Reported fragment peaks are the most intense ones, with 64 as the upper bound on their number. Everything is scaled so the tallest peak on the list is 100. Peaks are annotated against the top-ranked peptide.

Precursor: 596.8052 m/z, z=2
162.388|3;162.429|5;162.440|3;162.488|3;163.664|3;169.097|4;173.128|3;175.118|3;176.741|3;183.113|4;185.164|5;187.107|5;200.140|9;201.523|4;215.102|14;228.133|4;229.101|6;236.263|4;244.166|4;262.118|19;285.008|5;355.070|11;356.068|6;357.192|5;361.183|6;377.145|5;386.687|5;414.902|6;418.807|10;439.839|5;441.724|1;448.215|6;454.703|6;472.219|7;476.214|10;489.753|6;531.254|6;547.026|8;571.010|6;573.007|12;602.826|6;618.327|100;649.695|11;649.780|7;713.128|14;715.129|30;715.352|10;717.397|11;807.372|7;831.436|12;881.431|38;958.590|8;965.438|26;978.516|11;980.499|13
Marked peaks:
618.327 y5
215.102 b2
831.436 y7
717.397 y6
978.516 y8
476.214 b4
472.219 internal PMKD
489.753 y8++
448.215 a4
377.145 internal DFN
187.107 a2
Best hit: VDFNVPMKDK
P(correct): 90%
Calculated mass: 1191.5958 Da
Mass error: +0.0 ppm
Intensity explained: 34%
Bond coverage: 4 of 9
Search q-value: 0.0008

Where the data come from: organism=Carassius carassius. Sample conditions: material: brain; extract: phosphopeptides (TiO2 enrichment). The proteins underwent trypsin digestion. The spectra were recorded on Q Exactive.